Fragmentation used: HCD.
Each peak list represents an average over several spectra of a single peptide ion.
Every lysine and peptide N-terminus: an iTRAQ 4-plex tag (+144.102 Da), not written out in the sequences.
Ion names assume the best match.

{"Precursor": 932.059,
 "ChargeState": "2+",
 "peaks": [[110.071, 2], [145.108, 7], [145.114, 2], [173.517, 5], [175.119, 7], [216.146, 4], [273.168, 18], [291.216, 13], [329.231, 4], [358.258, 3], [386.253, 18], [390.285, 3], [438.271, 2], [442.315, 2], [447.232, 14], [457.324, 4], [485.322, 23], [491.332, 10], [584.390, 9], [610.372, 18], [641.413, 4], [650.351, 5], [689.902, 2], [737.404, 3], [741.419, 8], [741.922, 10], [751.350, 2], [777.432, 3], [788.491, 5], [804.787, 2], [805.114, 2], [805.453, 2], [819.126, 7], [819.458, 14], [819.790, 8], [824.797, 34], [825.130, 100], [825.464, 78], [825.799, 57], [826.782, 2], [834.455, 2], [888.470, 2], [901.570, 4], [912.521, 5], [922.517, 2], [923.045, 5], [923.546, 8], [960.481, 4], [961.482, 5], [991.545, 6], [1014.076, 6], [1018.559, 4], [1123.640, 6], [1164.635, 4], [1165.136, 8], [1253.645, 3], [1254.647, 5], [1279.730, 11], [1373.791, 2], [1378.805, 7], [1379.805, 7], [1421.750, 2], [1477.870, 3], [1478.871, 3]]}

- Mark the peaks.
  145.11 → tag ion
273.17 → b1
291.22 → y1
358.26 → a2
386.25 → b2
390.29 → y2
457.32 → a3
485.32 → b3
491.33 → y3
584.39 → b4
641.41 → b5
689.90 → y10++
737.40 → y5
923.55 → precursor-NH3++
1123.64 → y7
1279.73 → y9
1378.81 → y10
1379.81 → y10 13C
1477.87 → y11
1478.87 → y11 13C

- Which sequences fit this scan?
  {"QIVVGVNKMDTVK": "almost certain"}

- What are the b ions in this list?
  b1, b2, b3, b4 and b5.